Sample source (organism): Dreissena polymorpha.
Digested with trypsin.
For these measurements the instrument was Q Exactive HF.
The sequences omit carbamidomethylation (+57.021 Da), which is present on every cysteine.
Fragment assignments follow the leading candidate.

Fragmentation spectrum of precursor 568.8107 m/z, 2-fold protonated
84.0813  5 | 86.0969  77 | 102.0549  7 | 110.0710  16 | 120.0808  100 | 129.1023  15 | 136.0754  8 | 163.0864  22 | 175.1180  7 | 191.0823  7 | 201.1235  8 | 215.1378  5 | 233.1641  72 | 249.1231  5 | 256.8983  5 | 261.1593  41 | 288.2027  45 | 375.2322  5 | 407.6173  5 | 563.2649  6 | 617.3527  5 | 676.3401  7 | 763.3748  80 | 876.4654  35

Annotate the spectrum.
ion	m/z
y1 +R	175.1180
y2 +I	288.2027
y4 +CD	563.2649
y5 +L	676.3401
y6 +S	763.3748
y7 +I	876.4654
b2 +FL	261.1593
a2	233.1641
int IS	201.1235
immonium L/I	86.0969
immonium F	120.0808

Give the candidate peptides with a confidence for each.
* FLISLCDIR 99%

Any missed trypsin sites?
None.

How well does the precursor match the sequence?
With a calculated m/z of 568.8103, the error comes to +0.8 ppm.